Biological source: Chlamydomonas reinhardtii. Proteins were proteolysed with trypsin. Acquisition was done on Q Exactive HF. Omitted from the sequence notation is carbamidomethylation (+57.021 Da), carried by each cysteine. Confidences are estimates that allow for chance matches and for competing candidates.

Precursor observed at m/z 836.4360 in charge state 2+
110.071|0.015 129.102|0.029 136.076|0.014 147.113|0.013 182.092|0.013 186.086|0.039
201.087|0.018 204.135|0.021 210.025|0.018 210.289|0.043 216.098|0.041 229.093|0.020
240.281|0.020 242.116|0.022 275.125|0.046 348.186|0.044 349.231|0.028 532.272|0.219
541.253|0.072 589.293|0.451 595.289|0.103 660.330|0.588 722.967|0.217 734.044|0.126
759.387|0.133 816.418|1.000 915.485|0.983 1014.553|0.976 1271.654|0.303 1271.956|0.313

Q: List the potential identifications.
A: ANNTGTVVVGVAGPSGSGK
Estimated confidence: secure, 99%

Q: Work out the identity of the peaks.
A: 129.10: y1-H2O, 147.11: y1, 186.09: b2, 204.14: y2, 216.10: int. NT, 229.09: int. NN, 348.19: y4, 532.27: y6, 589.29: y7, 660.33: y8, 759.39: y9, 816.42: y10, 915.49: y11, 1014.55: y12